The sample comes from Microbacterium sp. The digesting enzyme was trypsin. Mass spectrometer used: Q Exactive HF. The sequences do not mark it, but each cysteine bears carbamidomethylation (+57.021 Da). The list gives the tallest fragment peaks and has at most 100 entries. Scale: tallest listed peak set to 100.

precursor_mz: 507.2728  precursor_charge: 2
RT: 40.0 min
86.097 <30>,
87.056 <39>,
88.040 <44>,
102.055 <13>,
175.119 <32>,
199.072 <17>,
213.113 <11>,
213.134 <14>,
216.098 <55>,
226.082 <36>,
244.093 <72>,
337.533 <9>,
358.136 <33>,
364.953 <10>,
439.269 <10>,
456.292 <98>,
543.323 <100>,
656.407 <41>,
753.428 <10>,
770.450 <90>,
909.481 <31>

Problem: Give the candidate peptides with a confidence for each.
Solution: NENLSPLAR [0.99]

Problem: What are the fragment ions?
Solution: imm. L/I = 86.097 | a1 = 87.056 | imm. E = 102.055 | y1 = 175.119 | a2 = 216.098 | b2-H2O = 226.082 | b2 = 244.093 | b3 = 358.136 | y4-NH3 = 439.269 | y4 = 456.292 | y5 = 543.323 | y6 = 656.407 | y7-NH3 = 753.428 | y7 = 770.450

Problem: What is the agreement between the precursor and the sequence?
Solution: Using the theoretical m/z of 507.2724, one obtains an error of +0.9 ppm.

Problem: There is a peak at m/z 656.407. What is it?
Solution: The ion y6 accounts for m/z 656.407: the last 6 residues (LSPLAR), charge 1+.

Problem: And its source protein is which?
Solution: Glycine--tRNA ligase (NMQ05_16380, A0ACD4B4R8, Microbacterium maritypicum), residues 376 to 384.